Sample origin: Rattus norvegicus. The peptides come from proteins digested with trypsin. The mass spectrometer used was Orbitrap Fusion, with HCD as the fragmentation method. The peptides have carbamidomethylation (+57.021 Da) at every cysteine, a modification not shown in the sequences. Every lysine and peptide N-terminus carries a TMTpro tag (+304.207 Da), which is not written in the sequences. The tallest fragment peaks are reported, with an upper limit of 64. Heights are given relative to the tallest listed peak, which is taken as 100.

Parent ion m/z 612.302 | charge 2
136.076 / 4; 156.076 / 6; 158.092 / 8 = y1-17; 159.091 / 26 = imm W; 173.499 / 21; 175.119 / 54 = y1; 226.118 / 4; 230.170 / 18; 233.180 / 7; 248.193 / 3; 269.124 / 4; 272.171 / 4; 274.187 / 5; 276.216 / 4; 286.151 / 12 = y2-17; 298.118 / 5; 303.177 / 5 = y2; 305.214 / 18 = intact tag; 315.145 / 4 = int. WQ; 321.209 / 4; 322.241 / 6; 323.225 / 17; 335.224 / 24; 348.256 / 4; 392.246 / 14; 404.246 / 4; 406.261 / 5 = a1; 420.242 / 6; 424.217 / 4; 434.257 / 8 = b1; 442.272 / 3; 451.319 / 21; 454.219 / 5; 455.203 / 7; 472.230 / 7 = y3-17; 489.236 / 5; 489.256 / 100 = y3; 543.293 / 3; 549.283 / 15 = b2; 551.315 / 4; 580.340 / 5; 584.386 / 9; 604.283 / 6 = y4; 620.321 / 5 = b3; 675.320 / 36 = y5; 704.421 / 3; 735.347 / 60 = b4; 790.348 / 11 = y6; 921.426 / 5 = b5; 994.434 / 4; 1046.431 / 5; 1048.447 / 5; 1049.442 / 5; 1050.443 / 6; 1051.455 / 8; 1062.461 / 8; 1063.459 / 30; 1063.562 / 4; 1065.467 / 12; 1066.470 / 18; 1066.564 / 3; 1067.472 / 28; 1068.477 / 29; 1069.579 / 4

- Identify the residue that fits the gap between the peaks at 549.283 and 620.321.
  A gap of 71.038 fits alanine (A), residue mass 71.037.

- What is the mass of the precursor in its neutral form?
  1222.589 Da [(m/z − 1.00728) × 2].

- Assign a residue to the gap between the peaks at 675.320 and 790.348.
  gap=115.028; residue=aspartate (D); residue mass=115.027

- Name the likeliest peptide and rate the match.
  EDADWQR - high

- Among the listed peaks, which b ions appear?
  b1, b2, b3, b4 and b5.